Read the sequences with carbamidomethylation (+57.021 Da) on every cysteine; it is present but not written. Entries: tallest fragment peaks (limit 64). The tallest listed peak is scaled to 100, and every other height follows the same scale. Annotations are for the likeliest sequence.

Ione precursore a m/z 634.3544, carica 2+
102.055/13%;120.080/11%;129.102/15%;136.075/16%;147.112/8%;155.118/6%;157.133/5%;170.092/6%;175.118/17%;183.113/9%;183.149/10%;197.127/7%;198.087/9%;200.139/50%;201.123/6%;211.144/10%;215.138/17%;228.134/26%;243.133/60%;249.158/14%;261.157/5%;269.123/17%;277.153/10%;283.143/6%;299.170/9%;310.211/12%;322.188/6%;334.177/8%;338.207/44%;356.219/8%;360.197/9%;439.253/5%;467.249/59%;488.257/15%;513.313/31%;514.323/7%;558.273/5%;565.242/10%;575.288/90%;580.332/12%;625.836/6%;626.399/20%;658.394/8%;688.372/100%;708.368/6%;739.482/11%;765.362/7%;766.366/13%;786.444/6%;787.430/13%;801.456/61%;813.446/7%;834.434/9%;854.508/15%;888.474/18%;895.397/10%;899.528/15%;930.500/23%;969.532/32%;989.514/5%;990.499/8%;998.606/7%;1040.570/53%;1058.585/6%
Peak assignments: 175.118 y1, 513.313 y4, 626.399 y5, 739.482 y6, 854.508 y7, 969.532 y8, 1040.570 y9, 228.134 b2, 299.170 b3, 834.434 b8-H2O, 200.139 a2, 625.836 p-NH3^2+, 439.253 internal-DILP
Proposed sequence: NLADDILPQLR - 0.90
Mods: none
Formula: C55H94N16O18
Calculated monoisotopic mass: 1266.6932 Da
Mass error: +0.8 ppm
Precursor neutral mass: 1266.694 Da

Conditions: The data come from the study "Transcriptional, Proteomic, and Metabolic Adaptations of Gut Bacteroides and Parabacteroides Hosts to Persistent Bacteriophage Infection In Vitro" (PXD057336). Peptides were produced with trypsin as the protease. The spectra come from Orbitrap Exploris 480, and fragmentation was by HCD.